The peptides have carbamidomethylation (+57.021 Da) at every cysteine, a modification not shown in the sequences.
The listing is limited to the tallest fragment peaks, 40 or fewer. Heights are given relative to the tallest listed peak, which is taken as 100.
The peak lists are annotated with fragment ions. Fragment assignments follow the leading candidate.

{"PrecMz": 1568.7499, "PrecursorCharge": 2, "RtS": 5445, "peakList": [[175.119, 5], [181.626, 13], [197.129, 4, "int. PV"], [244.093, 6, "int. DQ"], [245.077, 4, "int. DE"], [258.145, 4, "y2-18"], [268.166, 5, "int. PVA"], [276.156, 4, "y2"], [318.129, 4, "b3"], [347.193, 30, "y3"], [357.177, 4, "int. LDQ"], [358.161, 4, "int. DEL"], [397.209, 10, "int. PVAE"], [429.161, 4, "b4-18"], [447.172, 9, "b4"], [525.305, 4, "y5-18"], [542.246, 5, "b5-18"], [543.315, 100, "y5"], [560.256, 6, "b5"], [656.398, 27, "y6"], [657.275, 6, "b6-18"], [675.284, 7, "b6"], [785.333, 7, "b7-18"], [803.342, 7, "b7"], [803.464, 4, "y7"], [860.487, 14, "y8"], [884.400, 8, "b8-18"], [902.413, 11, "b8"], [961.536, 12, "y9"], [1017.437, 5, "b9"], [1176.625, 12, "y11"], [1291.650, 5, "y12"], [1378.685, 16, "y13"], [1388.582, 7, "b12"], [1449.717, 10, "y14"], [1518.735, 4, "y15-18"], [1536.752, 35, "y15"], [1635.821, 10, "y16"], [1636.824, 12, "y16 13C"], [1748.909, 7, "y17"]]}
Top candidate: TTDELDQVDQNELVSASDSQTGFLPVAEK
Probability: 0.99
Also possible: none close
Modified residues: none
Matched intensity: 96%
Bond coverage: 21 of 28
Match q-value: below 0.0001
Precursor neutral mass: 3135.485 Da
Stretches of unproven order: T1-D3, Q10-E12, S19-Q20, P25-V26, E28-K29

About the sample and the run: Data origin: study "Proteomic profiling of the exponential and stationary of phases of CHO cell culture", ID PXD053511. In terms of species, the sample is from Cricetulus griseus. Sample details: strain: CHO-K1GS (non-antibody producing); material: cell pellet; medium: CD FortiCHO with 4 mM L-glutamine; treatment: cycloheximide before harvest; dose: 100 µg/ml for 5 min; time: 96 h (exponential phase). Protein digestion was performed with trypsin. Spectra were recorded on Orbitrap Eclipse using HCD fragmentation.